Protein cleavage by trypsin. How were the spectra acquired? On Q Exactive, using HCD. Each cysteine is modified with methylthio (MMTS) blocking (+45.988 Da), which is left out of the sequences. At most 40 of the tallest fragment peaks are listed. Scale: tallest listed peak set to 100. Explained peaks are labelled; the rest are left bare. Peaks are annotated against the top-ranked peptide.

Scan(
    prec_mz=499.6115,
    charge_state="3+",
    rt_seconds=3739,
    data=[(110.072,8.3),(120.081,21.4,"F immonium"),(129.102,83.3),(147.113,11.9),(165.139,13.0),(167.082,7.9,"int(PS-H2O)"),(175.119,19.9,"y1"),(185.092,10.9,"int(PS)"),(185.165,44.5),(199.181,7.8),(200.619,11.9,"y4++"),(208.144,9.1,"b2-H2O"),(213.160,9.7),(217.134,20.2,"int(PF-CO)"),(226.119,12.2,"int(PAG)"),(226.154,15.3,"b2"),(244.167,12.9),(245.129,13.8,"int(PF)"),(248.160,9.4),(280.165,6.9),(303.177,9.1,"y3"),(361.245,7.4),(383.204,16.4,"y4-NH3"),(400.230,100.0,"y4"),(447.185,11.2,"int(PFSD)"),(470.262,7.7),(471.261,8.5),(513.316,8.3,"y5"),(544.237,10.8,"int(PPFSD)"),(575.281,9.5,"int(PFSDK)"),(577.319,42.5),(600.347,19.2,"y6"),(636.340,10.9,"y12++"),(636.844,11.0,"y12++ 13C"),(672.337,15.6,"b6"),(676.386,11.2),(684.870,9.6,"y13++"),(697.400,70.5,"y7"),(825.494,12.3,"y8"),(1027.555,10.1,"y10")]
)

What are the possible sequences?
KPPFSDKPSIPAGR (confident)

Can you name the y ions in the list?
y1, y3, y4, y5, y6, y7, y8, y10, y12 and y13.